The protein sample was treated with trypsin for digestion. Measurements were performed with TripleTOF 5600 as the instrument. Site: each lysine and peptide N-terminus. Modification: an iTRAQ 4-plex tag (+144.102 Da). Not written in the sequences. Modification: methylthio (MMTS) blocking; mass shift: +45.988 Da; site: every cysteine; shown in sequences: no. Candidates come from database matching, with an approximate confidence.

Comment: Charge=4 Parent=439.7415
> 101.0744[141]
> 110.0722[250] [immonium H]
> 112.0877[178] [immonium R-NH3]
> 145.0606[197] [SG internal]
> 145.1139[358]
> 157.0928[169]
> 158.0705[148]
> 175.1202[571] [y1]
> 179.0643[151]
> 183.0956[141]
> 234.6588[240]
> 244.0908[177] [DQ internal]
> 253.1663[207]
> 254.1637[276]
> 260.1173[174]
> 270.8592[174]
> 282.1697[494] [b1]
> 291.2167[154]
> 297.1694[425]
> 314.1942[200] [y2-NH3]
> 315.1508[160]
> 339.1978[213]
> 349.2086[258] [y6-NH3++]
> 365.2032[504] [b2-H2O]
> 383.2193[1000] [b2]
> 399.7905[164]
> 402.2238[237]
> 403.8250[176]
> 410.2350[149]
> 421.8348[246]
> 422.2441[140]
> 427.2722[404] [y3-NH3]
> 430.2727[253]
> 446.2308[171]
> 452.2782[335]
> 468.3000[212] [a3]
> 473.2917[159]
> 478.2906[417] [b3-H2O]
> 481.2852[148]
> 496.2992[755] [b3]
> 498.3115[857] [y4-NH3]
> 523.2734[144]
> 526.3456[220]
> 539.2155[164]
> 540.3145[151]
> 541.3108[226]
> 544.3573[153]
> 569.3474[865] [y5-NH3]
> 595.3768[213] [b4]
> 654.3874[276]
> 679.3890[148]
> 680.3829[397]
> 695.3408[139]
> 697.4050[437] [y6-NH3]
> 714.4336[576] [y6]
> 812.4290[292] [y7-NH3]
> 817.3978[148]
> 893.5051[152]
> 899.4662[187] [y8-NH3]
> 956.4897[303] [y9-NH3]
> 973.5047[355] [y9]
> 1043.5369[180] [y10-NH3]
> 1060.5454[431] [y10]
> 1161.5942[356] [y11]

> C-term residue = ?
That is arginine (R).

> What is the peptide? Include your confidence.
HTLVTSGSDQAALRR
Confidence: 99%

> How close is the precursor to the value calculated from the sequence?
Expected m/z 439.7450; deviation -8.0 ppm.

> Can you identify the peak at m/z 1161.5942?
The peak at m/z 1161.5942 belongs to y11, i.e. the last 11 residues (TSGSDQAALRR), charge 1+.

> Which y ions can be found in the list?
y1, y6, y9, y10 and y11.

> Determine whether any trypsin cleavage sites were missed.
Count: 1. Location: after R14.